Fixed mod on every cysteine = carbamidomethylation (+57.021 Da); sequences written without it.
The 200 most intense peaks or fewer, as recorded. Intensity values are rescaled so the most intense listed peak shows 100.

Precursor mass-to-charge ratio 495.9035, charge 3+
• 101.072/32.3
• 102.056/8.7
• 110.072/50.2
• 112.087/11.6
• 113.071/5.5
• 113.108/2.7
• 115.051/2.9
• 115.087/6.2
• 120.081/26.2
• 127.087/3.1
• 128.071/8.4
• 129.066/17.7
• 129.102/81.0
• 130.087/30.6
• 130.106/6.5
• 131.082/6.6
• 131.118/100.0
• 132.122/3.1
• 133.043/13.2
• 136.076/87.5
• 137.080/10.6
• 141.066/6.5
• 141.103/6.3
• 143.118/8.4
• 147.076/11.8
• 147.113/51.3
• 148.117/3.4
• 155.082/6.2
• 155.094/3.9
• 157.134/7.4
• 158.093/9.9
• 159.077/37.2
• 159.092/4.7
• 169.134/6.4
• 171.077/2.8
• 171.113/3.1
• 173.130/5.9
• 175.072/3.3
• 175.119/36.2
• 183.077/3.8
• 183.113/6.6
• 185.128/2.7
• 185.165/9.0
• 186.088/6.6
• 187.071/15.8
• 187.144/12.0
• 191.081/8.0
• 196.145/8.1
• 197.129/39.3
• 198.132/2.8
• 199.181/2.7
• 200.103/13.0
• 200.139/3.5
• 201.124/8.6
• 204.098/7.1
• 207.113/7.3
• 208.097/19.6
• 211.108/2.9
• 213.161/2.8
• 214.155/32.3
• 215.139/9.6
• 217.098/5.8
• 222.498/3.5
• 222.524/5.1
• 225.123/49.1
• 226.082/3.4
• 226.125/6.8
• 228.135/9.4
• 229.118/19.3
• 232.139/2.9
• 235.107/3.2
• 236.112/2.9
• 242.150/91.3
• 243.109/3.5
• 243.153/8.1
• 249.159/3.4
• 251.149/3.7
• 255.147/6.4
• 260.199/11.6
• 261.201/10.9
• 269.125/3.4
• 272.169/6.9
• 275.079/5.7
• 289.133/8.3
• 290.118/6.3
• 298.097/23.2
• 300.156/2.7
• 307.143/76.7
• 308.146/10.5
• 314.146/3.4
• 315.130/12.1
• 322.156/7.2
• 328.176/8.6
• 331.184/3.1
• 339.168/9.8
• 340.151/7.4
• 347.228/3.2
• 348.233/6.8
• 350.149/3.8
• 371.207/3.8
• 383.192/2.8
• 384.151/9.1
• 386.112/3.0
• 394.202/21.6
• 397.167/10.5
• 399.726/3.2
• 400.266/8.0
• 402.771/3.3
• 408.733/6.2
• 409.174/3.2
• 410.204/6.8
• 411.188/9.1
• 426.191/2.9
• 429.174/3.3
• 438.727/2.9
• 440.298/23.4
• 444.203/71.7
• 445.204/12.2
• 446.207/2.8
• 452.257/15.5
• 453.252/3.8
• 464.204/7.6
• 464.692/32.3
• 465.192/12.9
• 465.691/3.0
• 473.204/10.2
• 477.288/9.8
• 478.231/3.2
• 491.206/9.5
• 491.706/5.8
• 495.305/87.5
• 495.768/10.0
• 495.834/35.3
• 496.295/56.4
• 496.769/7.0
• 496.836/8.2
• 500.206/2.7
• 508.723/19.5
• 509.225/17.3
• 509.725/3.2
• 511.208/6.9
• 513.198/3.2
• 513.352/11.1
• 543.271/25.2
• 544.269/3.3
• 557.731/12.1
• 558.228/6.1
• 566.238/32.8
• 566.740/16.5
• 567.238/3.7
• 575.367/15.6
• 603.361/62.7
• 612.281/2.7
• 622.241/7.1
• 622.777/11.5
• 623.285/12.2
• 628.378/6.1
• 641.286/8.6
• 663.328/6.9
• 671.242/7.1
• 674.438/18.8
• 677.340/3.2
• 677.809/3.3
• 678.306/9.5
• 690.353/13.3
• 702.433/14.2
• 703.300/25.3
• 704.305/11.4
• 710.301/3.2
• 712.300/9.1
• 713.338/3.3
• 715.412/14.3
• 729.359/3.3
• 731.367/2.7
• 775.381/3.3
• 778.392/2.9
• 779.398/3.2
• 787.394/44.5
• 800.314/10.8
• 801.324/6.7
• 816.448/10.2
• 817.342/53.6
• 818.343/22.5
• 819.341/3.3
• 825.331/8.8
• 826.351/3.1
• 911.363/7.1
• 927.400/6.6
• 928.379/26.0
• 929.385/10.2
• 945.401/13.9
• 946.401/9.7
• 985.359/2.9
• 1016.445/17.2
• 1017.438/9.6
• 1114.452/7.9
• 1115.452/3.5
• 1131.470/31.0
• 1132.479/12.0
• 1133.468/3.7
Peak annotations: 147.113 y1 +K, 307.143 y2 +C, 444.203 y3 +H, 543.271 y4 +V, 703.300 y5 +C, 817.342 y6 +N, 409.174 y6(2+), 945.401 y7 +Q, 473.204 y7(2+), 1016.445 y8 +A, 508.723 y8(2+), 1131.470 y9 +N[Deamidated], 566.238 y9(2+), 622.777 y10(2+) +I, 242.150 b2 +LQ, 129.102 y1-H2O, 130.087 y1-NH3, 289.133 y2-H2O, 290.118 y2-NH3, 426.191 y3-H2O, 800.314 y6-NH3, 928.379 y7-NH3, 464.692 y7-NH3(2+), 500.206 y8-NH3(2+), 225.123 b2-NH3, 214.155 a2, 300.156 internal IN[Deamidated]A, 314.146 internal AQN, 315.130 internal N[Deamidated]AQ, 397.167 internal CVH, 429.174 internal N[Deamidated]AQN, 511.208 internal NCVH, 101.072 immonium Q, 110.072 immonium H, 133.043 immonium C(cam), 130.106 y1-H2O M+1, 148.117 y1 M+1, 226.125 b2-NH3 M+1, 243.153 b2 M+1, 308.146 y2 M+1, 445.204 y3 M+1, 446.207 y3 M+2, 465.192 y7-NH3(2+) M+1, 465.691 y7-NH3(2+) M+2, 509.225 y8(2+) M+1, 509.725 y8(2+) M+2, 566.740 y9(2+) M+1, 567.238 y9(2+) M+2, 623.285 y10(2+) M+1, 704.305 y5 M+1, 801.324 y6-NH3 M+1, 818.343 y6 M+1, 819.341 y6 M+2, 929.385 y7-NH3 M+1, 946.401 y7 M+1, 1132.479 y9 M+1
Proposed peptide: LQIN[Deamidated]AQNCVHCK
Est. probability: 99%
Lower-ranked matches: none close
Chemical formula: C60H100N20O20S2 | Precursor mass error: +1.5 ppm | Bond coverage: 10 of 11 | Protein: Electron transfer flavoprotein-ubiquinone oxidoreductase, mitochondrial (ETFDH, Q16134)

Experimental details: The sample derives from Homo sapiens. Sample details: material: liver tissue; method: LC-MS/MS, Q Exactive HF. For digestion, trypsin was used. Fragmentation was carried out by HCD.